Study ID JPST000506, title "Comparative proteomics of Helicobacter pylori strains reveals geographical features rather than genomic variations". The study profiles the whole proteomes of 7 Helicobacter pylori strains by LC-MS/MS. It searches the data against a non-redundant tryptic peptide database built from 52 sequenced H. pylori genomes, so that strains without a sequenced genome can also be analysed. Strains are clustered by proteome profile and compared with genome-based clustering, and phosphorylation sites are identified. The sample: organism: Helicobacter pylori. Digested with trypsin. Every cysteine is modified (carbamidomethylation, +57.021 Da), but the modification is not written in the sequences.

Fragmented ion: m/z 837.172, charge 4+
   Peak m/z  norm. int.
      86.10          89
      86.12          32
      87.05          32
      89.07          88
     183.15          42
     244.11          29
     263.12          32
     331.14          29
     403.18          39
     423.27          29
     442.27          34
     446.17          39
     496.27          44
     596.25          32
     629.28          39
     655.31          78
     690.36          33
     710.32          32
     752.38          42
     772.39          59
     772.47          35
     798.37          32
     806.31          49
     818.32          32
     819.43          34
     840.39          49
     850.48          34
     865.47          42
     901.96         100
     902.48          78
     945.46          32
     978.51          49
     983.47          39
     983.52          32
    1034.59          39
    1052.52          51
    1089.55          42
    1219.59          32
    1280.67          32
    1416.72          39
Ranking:
- KTFDYPILSSDLYPFAAHNMAIVVNDYLK	low
Observed mass: 3344.659 Da
Peak identities: 87.05 imm. N, 423.27 y3, 655.31 b5, 772.39 b13(2+), 850.48 y7, 901.96 y16(2+), 1034.59 y9, 1416.72 y12